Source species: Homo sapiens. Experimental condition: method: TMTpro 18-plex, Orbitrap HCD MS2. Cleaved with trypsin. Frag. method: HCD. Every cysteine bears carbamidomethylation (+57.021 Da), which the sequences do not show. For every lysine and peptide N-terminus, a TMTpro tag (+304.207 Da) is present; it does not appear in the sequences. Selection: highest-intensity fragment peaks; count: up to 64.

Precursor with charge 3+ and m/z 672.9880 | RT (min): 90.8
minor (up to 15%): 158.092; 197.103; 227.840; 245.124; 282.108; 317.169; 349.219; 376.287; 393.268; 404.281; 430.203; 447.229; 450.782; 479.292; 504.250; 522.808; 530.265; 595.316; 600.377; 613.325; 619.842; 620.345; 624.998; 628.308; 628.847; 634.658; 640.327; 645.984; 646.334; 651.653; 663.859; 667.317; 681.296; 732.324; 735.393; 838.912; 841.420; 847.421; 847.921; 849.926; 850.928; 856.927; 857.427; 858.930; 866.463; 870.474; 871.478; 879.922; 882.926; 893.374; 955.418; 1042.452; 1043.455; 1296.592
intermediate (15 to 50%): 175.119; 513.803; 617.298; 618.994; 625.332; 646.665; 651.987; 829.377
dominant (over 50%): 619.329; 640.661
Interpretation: VRGPVSGS(+79.97)PDSM(+15.99)NASR 90%
Modified residues: phosphorylation on S8 and oxidation on M12; Theoretical neutral mass: 2015.9420 Da; Precursor mass error: +0.1 ppm; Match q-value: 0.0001; Source protein: Inhibitor of nuclear factor kappa-B kinase subunit beta (IKBKB, O14920); Position in protein: 665-680; Measured neutral mass: 2015.942 Da; Residues the ladder does not order: R2-S6, P9-D10, S11-M12, N13-S15
Labelled peaks:
m/z 158.092: y1-NH3
m/z 175.119: y1
m/z 245.124: y2-NH3
m/z 349.219: b4-NH3²⁺
m/z 376.287: a1
m/z 404.281: b1
m/z 430.203: y4-NH3
m/z 447.229: y4
m/z 450.782: b6²⁺
m/z 479.292: b7²⁺
m/z 513.803: b8-H3PO4²⁺
m/z 530.265: y5-CH4SO
m/z 600.377: b3-NH3
m/z 617.298: y6-CH4SO
m/z 619.842: b10-H3PO4²⁺
m/z 620.345: b10-H3PO4²⁺ isotope
m/z 640.327: p-H3PO4³⁺
m/z 651.653: p-CH4SO³⁺
m/z 681.296: y6
m/z 732.324: y7-CH4SO
m/z 829.377: y8-CH4SO
m/z 893.374: y8